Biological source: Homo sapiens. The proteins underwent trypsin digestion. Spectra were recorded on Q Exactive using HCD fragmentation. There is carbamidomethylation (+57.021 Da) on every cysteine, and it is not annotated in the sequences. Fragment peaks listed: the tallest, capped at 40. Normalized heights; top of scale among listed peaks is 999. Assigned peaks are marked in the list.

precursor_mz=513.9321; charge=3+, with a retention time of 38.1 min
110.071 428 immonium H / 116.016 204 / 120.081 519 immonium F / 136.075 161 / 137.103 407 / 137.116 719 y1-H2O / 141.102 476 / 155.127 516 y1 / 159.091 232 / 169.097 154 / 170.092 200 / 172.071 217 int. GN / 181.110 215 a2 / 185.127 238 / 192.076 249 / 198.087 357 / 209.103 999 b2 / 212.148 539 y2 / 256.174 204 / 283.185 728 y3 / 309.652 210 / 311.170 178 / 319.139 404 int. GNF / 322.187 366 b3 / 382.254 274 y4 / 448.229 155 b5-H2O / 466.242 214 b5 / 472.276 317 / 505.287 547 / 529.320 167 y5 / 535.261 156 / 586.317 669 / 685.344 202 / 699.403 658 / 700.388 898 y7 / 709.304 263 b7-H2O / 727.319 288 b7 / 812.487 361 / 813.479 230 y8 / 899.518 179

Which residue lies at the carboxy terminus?
Lysine, written K.

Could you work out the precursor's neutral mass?
Applying (m/z − 1.00728) × 3 yields 1538.774 Da.

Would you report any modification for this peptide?
The answer is yes: a heavy SILAC label on K15.

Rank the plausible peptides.
AHLGSCTLGNFVAGK(+8)
Reliability: 99%
Other possibilities: n/a